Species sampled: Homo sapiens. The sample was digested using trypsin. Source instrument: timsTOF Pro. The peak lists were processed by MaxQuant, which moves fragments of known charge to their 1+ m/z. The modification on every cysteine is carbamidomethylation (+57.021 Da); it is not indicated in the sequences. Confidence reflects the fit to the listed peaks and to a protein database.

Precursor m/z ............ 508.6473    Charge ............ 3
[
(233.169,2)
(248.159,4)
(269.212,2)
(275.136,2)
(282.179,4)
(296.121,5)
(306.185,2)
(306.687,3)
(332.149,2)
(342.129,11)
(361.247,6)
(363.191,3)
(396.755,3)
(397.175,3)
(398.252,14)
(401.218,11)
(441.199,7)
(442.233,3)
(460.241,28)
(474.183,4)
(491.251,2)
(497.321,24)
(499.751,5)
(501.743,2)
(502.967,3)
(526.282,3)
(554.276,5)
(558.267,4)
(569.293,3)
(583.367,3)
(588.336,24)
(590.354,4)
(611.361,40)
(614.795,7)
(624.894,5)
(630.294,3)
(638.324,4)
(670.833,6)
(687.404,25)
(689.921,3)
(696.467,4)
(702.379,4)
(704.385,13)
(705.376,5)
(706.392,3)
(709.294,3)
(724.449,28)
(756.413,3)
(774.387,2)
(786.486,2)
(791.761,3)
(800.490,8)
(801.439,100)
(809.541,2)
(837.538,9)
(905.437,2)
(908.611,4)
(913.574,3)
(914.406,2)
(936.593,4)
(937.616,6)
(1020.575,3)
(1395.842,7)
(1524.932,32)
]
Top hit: RLQVNLLVKPSEK - high, 99%
Modifications: none
Error: +0.4 ppm
Backbone bonds with an ion: 9 of 12
Measured neutral mass: 1522.920 Da
Residues whose order the peaks leave open: R1-Q3, E12-K13
Fragment matches: 306.185 is b5²⁺, 363.191 is y3, 398.252 is b3, 442.233 is y4-H2O, 460.241 is y4, 497.321 is b4, 502.967 is parent-NH3³⁺, 583.367 is a5, 588.336 is y5, 611.361 is b5, 624.894 is b11²⁺, 687.404 is y6, 724.449 is b6, 800.490 is y7, 809.541 is a7, 837.538 is b7, 908.611 is a8, 913.574 is y8, 936.593 is b8